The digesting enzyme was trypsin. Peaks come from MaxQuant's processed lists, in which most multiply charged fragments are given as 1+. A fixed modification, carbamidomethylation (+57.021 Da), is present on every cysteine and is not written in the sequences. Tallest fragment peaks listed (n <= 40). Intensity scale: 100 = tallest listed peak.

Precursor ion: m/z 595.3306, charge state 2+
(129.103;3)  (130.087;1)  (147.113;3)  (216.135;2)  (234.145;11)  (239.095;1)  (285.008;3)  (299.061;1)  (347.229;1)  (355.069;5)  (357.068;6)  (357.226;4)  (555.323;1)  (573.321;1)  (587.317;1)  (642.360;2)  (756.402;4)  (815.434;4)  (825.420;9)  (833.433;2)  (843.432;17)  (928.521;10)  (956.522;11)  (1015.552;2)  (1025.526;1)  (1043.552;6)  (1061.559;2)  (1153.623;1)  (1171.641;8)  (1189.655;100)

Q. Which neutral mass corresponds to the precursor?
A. 1188.647 Da, found by subtracting 1.00728 from the m/z and multiplying the difference by 2.

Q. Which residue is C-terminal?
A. Residue: lysine (K).

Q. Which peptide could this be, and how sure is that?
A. RTVPTSNSISK (confidence 99%)

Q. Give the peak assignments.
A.
y(1)-H2O	129.103
y(1)-NH3	130.087
y(1)	147.113
y(2)-H2O	216.135
y(2)	234.145
y(3)	347.229
b(3)	357.226
b(5)	555.323
b(6)	642.360
b(7)	756.402
y(8)-H2O	815.434
b(8)-H2O	825.420
y(8)	833.433
b(8)	843.432
a(9)	928.521
b(9)	956.522
y(10)-H2O	1015.552
b(10)	1043.552
prec	1189.655